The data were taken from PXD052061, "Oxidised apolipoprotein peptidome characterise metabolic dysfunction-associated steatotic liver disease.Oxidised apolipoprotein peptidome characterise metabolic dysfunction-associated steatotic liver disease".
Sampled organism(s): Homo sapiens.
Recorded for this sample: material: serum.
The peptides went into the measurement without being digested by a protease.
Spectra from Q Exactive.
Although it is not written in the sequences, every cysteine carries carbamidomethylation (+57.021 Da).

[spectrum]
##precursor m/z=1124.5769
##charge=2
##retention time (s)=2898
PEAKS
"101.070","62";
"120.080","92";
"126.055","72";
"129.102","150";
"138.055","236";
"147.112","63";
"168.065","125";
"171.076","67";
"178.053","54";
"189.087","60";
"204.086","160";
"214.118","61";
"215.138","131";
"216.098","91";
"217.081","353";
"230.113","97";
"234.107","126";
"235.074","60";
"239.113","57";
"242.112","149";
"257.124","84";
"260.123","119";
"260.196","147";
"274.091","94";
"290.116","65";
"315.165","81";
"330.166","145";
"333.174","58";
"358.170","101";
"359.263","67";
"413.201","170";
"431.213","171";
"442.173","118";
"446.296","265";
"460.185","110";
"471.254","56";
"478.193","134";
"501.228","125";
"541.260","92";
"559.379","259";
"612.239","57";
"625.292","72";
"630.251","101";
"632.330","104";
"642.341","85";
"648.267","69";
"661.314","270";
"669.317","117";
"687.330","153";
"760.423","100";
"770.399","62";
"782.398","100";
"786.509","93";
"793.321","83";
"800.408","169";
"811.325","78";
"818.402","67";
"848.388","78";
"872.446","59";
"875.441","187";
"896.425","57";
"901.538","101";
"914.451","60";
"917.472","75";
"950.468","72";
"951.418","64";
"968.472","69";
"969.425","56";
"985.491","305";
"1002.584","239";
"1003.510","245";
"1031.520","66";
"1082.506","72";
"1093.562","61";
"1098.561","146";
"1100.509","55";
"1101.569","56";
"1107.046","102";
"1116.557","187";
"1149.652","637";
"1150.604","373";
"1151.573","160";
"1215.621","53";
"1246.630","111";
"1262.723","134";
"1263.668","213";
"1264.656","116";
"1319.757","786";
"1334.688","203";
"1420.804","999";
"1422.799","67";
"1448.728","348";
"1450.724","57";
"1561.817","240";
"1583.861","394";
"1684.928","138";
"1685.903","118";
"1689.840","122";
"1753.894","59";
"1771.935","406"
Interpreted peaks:
y2 +NT 234.107
y3 +V 333.174
y6 +LGE 632.330
y7 +K 760.423
y8 +D 875.441
y9 +Q 1003.510
y11 +LF 1263.668
y12 +A 1334.688
y13 +N 1448.728
y14 +L 1561.817
b2 +SE 217.081
b3 +L 330.166
b4 +T 431.213
b6 +QQ 687.330
b7 +L 800.408
b8 +N 914.451
b9 +A 985.491
b10 +L 1098.561
y2-H2O 216.098
y3-H2O 315.165
y5-H2O 501.228
y11-NH3 1246.630
b4-H2O 413.201
b5-H2O 541.260
b6-H2O 669.317
b7-H2O 782.398
b9-NH3 968.472
a2 189.087
internal-TQQ 358.170
internal-LTQQ 471.254
imm. Q 101.070
imm. F 120.080
Ranking:
1. SELTQQLNALFQDKLGEVNT, near certain
Mods: none; Elemental formula: C97H158N26O35; Theoretical neutral mass: 2247.1383 Da; Precursor error: +0.4 ppm; Matched intensity: 32%; Cleavages seen: 14 of 19; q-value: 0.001; Taxon: Homo sapiens; Residues whose order the peaks leave open: S1-E2, L15-E17, N19-T20